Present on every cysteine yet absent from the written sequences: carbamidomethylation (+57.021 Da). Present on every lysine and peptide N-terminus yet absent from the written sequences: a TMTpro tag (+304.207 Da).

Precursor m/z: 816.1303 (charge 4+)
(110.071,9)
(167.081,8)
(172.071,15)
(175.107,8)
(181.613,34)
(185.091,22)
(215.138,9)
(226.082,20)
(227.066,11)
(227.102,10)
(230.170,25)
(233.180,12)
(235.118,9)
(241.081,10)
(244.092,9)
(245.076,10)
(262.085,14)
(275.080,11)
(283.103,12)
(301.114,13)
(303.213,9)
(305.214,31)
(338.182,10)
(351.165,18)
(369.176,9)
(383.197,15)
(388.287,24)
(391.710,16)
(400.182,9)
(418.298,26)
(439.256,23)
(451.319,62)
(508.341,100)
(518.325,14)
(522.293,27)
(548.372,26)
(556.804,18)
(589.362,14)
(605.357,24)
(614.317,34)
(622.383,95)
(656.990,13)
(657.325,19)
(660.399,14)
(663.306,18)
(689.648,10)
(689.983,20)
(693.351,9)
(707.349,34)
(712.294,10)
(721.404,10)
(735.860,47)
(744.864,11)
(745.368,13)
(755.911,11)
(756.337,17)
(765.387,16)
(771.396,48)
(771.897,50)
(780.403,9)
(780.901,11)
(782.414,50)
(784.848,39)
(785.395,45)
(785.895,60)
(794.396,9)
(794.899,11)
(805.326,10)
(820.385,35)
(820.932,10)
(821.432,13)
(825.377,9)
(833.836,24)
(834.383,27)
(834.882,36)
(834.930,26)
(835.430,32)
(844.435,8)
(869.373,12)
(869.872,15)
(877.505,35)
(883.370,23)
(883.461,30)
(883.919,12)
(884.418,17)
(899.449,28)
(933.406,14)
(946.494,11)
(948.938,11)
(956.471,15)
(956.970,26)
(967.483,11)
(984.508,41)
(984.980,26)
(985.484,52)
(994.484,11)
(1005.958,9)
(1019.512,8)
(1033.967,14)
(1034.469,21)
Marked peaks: internal GEG-H2O (226.082); internal GEG (244.092); internal ENG-H2O (283.103); internal ENG (301.114); whole tag (305.214); y4-NH3++ (383.197); y4++ (391.710); internal VENG (400.182); b1 (418.298); b5++ (439.256); y1 (451.319); y2 (508.341); b7-H3PO4++ (522.293); y3-NH3 (605.357); y3 (622.383); b9-H3PO4++ (663.306); b9++ (712.294); b4 (721.404); b11-H3PO4++ (756.337); y4-NH3 (765.387); y4 (782.414); b12-H3PO4++ (784.848); b11++ (805.326); b12++ (833.836); b13-H3PO4++ (834.383); b13-H3PO4++ M+1 (834.882); b5 (877.505); b13++ (883.370); y5 (883.461); b14-H3PO4++ (883.919); b14-H3PO4++ M+1 (884.418); y6-NH3 (967.483); y6 (984.508); b17-H3PO4++ (1033.967); b17-H3PO4++ M+1 (1034.469)
Potential peptides:
1) LSSERPS[Phospho]S[Phospho]DGEGVVENGITTCNGK (confident, 99%)
Formula: C115[13C]14H217N33[15N]4O54P2S
Theoretical neutral mass: 3260.4919 Da
Precursor error: +0.1 ppm
Share of listed intensity explained: 44%
Protein: Actin filament-associated protein 1 (AFAP1, Q8N556)
Position in protein: 276-299
Neutral mass: 3260.492 Da

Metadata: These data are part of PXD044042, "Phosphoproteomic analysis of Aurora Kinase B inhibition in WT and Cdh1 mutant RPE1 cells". This one is from Homo sapiens. Sample details: strain: RPE1; material: cells; tmt mix: wild type and Cdh1 mutant, barasertib and untreated. Protease: trypsin. Instrument used: Orbitrap Eclipse. Fragmentation used: HCD.